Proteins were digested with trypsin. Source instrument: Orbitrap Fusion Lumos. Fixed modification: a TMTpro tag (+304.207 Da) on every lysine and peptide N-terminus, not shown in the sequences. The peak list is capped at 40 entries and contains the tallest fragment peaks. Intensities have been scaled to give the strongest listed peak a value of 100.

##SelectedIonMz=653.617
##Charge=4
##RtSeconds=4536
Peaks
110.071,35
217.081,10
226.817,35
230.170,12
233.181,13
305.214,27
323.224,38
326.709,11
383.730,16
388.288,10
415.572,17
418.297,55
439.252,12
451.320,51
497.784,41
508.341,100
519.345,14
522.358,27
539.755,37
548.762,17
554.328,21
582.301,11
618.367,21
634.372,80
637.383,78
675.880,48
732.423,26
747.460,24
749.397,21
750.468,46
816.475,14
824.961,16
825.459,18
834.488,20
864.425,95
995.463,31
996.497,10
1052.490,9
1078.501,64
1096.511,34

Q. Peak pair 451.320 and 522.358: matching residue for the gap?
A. A residue mass of 71.037, that of alanine (A), matches the observed gap of 71.038.

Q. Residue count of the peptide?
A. 18 residues in total.

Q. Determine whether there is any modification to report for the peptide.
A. No, none.

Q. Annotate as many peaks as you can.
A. whole tag 305.214, b1 418.297, y1 451.320, y2 522.358, y8++ 618.367, b3 634.372, y9++ 675.880, y10++ 732.423, b4 747.460, y4 750.468, b5-H2O 816.475, y12++ 824.961, y12++ isotope 825.459, b5 834.488

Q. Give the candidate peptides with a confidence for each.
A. ISELSEGQIDTLRDEVAK, secure
Likely co-fragmented peptide: LTDDDMTIIEGK [z=3] - y2 508.341, b2 519.345, y3 637.383, b4 749.397, b5 864.425, b6 995.463, b7 1096.511